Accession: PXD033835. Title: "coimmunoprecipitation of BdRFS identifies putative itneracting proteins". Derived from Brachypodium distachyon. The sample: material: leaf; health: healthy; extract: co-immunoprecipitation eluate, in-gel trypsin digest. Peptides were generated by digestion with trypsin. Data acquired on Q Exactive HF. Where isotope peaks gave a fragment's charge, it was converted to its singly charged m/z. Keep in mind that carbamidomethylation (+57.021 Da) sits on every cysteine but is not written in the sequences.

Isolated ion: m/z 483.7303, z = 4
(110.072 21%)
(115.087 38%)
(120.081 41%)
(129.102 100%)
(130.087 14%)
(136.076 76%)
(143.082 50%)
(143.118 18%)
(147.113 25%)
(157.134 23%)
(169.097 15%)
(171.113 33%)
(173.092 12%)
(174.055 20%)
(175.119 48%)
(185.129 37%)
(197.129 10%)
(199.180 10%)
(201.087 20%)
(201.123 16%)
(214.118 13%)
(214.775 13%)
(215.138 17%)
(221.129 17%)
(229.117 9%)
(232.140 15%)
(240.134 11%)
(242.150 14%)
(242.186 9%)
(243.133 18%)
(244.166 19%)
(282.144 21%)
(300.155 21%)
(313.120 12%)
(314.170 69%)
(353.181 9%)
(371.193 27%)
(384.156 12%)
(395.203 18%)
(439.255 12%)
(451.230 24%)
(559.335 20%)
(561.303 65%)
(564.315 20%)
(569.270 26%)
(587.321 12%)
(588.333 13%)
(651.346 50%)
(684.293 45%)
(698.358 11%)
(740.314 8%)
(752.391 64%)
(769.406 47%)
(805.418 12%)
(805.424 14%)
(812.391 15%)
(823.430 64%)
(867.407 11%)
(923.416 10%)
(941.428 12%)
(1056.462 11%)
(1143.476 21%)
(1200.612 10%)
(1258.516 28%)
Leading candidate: KIGFDLDSDEKDSSYGR
ID confidence: almost certain, 99%
PTMs: none
Calculated monoisotopic mass: 1930.8908 Da
Precursor error: +0.6 ppm
Matched intensity: 26%
Protein: Clp R domain-containing protein (LOC100825356, I1ITH3)
Protein positions: 767-783
Protein's organism: Brachypodium distachyon
Order not fixed by the main ion series: K1-I2, G3-D5, D7-S8
Labelled peaks: 120.08: immonium F, 136.08: immonium Y, 175.12: y1, 232.14: y2, 242.19: b2, 395.20: y3, 561.30: b5, 569.27: y5, 684.29: y6, 812.39: y7, 923.42: y8-H2O, 941.43: y8, 1056.46: y9, 1258.52: y11